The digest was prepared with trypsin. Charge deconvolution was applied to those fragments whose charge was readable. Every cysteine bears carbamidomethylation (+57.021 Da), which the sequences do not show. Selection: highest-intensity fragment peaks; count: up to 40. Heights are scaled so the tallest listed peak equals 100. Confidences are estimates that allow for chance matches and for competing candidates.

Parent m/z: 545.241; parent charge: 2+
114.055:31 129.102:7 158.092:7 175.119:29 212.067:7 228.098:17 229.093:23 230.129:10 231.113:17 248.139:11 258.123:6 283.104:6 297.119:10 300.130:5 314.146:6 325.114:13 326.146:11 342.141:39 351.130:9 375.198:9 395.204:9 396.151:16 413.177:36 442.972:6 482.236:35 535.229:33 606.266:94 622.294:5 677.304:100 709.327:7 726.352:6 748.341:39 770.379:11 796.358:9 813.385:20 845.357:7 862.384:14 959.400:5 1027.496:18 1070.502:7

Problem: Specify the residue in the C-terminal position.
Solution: Arginine, written R.

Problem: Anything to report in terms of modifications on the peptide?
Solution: Yes, the peptide has acetylation on the N-terminus.

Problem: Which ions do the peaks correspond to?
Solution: 175.119 -> y1 +R | 375.198 -> y3 +AE | 535.229 -> y4 +C | 606.266 -> y5 +A | 677.304 -> y6 +A | 748.341 -> y7 +A | 862.384 -> y8 +N | 114.055 -> b1 +[Acetyl]-A | 228.098 -> b2 +N | 342.141 -> b3 +N | 413.177 -> b4 +A | 158.092 -> y1-17 | 845.357 -> y8-17 | 959.400 -> y9-17 | 325.114 -> b3-17 | 396.151 -> b4-17 | 314.146 -> a3 | 229.093 -> int NN | 300.130 -> int NNA

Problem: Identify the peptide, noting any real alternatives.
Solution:
  [Acetyl]-ANNAAACAER | almost certain, 99%

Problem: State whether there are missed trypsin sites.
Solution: There are none.

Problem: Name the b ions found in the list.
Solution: b1, b2, b3 and b4.